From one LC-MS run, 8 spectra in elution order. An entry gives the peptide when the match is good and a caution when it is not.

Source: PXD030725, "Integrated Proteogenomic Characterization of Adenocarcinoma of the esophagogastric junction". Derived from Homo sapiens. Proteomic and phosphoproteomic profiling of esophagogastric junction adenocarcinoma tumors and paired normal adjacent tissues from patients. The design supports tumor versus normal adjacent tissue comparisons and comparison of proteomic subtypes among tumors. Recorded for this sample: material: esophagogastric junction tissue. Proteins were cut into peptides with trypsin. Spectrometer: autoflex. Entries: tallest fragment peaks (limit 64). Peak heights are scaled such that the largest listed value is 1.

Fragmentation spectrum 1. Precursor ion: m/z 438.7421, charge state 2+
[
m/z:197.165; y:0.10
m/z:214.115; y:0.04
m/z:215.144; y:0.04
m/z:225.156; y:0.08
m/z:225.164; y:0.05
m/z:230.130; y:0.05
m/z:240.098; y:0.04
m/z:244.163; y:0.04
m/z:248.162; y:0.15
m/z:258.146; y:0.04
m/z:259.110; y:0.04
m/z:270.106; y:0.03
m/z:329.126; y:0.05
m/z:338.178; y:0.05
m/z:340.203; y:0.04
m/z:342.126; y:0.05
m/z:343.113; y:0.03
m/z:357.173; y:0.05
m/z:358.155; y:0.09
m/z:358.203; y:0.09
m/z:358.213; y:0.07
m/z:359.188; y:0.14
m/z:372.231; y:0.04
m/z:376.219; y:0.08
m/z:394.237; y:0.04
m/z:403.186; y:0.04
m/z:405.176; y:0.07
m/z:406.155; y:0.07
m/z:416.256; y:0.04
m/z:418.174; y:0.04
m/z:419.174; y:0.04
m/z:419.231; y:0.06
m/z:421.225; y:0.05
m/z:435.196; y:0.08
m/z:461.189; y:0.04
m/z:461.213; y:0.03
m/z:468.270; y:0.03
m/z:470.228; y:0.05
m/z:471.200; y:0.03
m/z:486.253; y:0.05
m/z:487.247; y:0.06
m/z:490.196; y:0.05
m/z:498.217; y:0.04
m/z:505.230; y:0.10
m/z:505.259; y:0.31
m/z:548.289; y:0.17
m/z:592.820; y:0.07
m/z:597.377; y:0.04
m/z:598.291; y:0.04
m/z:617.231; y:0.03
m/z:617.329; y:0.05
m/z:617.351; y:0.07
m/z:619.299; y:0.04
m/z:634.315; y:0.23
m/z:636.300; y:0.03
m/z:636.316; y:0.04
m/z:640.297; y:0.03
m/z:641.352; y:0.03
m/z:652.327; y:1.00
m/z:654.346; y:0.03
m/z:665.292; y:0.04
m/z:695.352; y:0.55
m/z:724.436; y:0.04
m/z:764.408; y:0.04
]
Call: [Delta:H(2)C(2)]-VVFEQTK, highly likely
Mass error: -6.4 ppm
Stretches of unproven order: V1-V2, T6-K7
Labelled peaks:
ion	m/z
y2	248.162
y3	376.219
y4	505.259
y5	652.327
b2	225.156
b3	372.231
y3-H2O	358.213
y3-NH3	359.188
y4-H2O	487.247
y5-H2O	634.315
a2	197.165
internal-FEQ	405.176

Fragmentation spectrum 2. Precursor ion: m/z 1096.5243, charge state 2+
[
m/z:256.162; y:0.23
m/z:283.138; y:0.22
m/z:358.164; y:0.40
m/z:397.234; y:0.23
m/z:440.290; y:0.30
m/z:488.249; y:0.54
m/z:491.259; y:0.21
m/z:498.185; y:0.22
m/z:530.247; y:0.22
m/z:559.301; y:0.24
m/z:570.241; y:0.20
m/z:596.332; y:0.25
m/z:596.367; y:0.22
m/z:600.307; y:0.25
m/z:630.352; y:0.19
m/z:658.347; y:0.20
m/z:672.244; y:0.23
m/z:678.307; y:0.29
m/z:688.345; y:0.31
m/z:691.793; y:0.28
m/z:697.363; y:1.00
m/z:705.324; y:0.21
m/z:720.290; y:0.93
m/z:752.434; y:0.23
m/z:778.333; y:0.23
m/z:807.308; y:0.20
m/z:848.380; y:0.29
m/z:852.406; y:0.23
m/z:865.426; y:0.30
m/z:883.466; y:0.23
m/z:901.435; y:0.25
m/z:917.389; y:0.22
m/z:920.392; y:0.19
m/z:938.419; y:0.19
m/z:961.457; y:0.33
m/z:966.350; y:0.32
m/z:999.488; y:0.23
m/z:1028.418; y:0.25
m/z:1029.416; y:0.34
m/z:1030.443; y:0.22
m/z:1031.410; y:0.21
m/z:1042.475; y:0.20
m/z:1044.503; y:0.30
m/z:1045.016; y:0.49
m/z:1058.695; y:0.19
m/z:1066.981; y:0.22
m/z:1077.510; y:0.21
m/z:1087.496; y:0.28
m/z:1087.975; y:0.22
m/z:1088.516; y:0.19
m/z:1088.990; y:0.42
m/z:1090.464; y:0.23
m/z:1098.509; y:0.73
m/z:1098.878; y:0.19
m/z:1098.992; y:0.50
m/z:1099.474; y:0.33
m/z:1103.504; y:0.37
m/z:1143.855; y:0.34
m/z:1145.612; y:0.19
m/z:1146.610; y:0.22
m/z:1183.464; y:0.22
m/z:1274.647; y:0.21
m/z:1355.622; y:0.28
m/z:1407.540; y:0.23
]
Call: EIDLYQGAAQYENPPHIYA, about even
Labelled peaks:
ion	m/z
y5	600.307
y6	697.363
y9	1103.504
b3	358.164
b9	961.457
y12-H2O	1355.622
y12-H2O²⁺	678.307
y15-H2O²⁺	852.406
precursor-H2O²⁺	1087.496

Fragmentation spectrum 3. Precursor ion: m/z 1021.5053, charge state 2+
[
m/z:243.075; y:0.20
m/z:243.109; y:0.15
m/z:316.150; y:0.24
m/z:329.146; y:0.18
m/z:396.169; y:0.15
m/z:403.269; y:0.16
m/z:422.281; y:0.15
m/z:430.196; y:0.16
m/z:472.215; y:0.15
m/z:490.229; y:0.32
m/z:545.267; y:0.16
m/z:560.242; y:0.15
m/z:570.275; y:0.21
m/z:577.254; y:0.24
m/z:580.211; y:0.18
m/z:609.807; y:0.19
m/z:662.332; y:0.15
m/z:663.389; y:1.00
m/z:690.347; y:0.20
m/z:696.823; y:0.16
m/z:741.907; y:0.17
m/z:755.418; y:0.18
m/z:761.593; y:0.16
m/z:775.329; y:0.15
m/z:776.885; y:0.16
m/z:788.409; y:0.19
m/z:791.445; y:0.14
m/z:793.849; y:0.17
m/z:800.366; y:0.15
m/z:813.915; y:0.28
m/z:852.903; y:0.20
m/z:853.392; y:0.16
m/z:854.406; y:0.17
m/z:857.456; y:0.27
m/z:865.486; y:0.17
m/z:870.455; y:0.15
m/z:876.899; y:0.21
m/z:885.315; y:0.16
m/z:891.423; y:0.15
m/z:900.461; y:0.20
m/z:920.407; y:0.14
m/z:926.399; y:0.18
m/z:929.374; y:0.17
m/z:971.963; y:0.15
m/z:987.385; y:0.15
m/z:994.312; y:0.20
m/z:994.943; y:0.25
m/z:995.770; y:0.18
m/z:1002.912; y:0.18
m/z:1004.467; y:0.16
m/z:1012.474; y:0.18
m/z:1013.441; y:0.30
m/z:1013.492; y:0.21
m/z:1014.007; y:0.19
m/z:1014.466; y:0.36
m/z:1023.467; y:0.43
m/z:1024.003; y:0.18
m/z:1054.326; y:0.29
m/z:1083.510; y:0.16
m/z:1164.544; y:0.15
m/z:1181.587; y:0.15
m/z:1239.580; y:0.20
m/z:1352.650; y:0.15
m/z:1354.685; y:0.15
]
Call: NEFVSLINC[Carbamidomethyl]SSQPPLISH, more likely than not
Labelled peaks:
ion	m/z
y2	243.109
y6	663.389
y7	791.445
y11	1239.580
y12	1352.650
y14²⁺	776.885
b4	490.229
b5	577.254
b6	690.347
b10	1164.544
b4-H2O	472.215
b5-NH3	560.242
b8-NH3	900.461

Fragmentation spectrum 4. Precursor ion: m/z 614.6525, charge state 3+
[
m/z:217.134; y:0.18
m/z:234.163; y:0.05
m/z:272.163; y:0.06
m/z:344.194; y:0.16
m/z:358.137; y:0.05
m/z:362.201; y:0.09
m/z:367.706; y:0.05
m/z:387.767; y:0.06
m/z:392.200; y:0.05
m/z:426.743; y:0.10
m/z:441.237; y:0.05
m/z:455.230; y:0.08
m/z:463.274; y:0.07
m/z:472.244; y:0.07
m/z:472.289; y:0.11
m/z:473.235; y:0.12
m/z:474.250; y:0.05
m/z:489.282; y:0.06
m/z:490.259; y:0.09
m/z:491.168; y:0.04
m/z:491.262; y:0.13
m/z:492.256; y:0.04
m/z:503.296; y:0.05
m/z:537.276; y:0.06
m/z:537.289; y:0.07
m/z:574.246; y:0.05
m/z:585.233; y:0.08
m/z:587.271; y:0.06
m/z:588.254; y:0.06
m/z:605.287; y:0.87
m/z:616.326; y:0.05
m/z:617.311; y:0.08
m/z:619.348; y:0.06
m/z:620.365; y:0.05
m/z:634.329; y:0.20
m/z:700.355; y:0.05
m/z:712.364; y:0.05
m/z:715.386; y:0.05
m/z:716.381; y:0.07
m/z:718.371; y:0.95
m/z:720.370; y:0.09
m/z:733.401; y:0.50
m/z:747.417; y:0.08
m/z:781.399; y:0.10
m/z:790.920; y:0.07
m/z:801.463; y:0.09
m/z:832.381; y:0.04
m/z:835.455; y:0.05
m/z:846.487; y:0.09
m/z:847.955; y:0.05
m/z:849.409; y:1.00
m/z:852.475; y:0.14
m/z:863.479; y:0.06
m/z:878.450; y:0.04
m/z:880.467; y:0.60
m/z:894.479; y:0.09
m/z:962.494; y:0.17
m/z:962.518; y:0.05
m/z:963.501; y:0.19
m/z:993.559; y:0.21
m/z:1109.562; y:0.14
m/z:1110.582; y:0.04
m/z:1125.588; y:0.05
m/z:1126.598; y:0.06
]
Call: NNLNPAQKLMLEQLES, about even
Labelled peaks:
ion	m/z
y5	605.287
y6	718.371
y7	849.409
y8	962.494
b8	880.467
b9	993.559
b11²⁺	619.348
y5-H2O	587.271
y5-NH3	588.254
y6-H2O	700.355
y7-NH3	832.381
y9-NH3²⁺	537.276
a8	852.475
y8 M+1	963.501

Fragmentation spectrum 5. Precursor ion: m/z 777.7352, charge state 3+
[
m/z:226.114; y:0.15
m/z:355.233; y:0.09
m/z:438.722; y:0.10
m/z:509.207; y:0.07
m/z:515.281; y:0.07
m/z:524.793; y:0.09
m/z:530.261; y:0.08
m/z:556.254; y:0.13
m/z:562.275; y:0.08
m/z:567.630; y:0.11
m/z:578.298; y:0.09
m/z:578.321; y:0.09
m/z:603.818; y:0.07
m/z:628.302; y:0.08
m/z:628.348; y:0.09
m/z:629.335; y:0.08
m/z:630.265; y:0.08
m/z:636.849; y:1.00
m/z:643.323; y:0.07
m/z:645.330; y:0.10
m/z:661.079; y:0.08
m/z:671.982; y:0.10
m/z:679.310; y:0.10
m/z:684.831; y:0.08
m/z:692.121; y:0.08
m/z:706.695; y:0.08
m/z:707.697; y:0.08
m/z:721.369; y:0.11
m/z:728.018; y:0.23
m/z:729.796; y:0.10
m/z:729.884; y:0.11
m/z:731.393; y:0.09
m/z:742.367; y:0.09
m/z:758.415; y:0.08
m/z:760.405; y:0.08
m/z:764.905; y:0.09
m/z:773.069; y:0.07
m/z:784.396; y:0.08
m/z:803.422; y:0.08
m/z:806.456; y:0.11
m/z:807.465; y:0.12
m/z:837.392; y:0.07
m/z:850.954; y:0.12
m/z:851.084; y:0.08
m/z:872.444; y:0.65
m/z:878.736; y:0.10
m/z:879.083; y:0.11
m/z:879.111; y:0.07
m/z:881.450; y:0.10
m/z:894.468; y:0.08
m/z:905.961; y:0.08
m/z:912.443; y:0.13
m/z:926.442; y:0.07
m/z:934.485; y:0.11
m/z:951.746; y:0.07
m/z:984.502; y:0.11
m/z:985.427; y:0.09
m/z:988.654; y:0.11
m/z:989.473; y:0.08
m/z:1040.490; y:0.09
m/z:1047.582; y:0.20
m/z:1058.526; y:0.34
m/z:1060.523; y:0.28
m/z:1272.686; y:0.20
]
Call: KVNESSLNWPQLENIGNFIK selected as M+1, more likely than not
Labelled peaks:
ion	m/z
y5	578.321
y8	934.485
y9	1047.582
y11	1272.686
y11²⁺	636.849
y12²⁺	729.884
b6	645.330
b7	758.415
b8	872.444
b9	1058.526
b10²⁺	578.298
y9-H2O²⁺	515.281
y11-NH3²⁺	628.348
y12-NH3²⁺	721.369
b6-NH3	628.302

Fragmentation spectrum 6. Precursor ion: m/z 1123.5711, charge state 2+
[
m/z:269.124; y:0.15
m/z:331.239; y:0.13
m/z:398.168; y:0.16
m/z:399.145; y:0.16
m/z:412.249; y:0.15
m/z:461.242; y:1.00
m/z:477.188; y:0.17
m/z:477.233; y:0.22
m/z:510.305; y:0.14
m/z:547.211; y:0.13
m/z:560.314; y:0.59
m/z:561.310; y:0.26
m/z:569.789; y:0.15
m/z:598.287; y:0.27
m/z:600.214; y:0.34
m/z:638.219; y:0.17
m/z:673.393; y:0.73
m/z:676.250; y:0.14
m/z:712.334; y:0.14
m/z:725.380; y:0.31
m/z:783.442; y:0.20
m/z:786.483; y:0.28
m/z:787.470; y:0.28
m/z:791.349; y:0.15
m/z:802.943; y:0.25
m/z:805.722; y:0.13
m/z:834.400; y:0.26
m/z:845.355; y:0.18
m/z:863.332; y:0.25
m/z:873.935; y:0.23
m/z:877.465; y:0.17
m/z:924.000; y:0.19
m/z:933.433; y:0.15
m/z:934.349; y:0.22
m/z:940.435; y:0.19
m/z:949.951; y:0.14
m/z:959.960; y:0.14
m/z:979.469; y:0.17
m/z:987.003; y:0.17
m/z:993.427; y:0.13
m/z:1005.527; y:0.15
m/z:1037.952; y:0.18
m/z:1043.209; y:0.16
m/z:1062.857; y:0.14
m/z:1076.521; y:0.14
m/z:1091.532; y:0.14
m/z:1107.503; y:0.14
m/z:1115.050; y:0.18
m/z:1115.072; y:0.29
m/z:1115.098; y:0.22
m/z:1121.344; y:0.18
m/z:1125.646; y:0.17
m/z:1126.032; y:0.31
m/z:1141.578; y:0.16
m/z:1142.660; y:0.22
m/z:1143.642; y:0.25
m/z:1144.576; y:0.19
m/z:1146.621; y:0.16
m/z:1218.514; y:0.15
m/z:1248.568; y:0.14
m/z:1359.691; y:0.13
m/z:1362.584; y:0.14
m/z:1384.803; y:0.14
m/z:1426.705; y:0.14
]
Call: QSAEMSLDEIEQVILVGGATR, more likely than not
Labelled peaks:
ion	m/z
y5	461.242
y6	560.314
y7	673.393
y8	786.483
y11	1142.660
y13	1384.803
b5	547.211
y11-NH3	1125.646
b3-H2O	269.124
b4-H2O	398.168
b4-NH3	399.145
precursor-NH3²⁺	1115.050

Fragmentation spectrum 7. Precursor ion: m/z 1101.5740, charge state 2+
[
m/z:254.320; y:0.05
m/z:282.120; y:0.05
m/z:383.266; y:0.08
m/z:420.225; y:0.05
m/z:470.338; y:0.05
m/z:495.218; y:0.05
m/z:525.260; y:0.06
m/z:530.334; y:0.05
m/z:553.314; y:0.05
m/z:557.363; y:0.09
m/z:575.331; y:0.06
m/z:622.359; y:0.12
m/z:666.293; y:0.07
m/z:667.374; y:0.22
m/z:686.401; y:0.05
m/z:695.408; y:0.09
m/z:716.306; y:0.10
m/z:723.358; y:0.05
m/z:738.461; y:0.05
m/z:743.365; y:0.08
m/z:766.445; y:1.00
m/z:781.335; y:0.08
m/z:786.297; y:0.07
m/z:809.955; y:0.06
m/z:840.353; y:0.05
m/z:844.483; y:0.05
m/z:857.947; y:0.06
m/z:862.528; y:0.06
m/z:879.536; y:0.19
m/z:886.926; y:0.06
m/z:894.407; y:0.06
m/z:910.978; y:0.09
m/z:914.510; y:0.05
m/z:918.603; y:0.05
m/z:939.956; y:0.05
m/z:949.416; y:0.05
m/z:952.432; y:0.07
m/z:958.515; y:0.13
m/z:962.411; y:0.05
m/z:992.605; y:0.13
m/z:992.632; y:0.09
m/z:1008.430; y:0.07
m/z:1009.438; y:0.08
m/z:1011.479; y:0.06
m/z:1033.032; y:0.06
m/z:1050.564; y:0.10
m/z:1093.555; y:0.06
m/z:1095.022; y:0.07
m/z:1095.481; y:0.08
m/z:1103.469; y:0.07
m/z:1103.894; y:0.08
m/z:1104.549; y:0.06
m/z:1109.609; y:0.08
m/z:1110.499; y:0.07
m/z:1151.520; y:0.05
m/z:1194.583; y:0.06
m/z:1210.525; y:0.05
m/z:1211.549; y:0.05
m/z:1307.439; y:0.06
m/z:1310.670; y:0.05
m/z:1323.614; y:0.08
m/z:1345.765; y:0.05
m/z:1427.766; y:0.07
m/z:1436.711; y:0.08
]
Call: [Delta:H(2)C(2)]-ILATGANVILTTGGIDDMC[Carbamidomethyl]LK, highly likely
Mass error: -4.6 ppm
Stretches of unproven order: I1-A3, T4-N7, D17-M18, C19-K21
Labelled peaks:
ion	m/z
y3	420.225
y5	666.293
y6	781.335
y7	894.407
y9	1008.430
y11	1210.525
y12	1323.614
y13	1436.711
y18²⁺	939.956
b7	667.374
b8	766.445
b9	879.536
b10	992.605
y9 M+1	1009.438

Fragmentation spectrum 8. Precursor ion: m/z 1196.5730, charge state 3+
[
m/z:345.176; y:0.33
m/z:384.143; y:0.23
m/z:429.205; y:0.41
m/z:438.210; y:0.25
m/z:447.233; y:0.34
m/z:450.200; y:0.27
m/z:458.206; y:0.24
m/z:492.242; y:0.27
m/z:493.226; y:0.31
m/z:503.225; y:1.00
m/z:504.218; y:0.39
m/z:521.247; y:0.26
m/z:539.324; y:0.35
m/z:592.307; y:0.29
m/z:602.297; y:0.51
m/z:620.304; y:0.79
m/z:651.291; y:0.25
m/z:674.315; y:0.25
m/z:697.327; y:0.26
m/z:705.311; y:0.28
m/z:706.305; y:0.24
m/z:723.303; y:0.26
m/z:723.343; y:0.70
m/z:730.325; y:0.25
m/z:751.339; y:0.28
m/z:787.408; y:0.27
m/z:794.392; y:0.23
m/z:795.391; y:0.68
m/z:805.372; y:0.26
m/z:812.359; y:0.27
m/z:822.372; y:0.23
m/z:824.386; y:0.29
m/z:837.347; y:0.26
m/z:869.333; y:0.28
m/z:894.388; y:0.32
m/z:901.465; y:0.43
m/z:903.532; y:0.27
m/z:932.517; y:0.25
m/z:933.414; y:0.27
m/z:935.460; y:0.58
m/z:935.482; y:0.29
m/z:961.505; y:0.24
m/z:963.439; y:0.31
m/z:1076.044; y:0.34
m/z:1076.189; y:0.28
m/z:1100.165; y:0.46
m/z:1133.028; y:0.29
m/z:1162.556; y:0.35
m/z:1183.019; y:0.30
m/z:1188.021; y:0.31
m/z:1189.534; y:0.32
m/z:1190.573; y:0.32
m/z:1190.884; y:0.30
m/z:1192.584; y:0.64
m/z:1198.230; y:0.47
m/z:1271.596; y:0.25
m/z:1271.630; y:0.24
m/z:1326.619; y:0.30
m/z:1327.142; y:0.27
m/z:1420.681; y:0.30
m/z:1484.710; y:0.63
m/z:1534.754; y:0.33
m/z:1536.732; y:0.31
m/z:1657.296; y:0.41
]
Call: FQSSAVMALQEAC[Carbamidomethyl]EAYLVGLFEDTN[Deamidated]LC[Carbamidomethyl]AIHAK, about even; FQSSAVMALQEAC[Carbamidomethyl]EAYLVGLFEDTNLC[Carbamidomethyl]AIHAK selected as M+1, less likely
The 1 Da shift has two readings: isotope or deamidation.
Labelled peaks for the leading candidate:
ion	m/z
y5	539.324
y14²⁺	795.391
y16²⁺	901.465
y23²⁺	1327.142
y26²⁺	1484.710
b4	450.200
b6	620.304
b7	751.339
b8	822.372
b9	935.460
b11	1192.584
b5-H2O	503.225
b5-NH3	504.218
b6-H2O	602.297
a8	794.392
precursor-H2O³⁺	1190.573
precursor-NH3³⁺	1190.884
internal-SSAV	345.176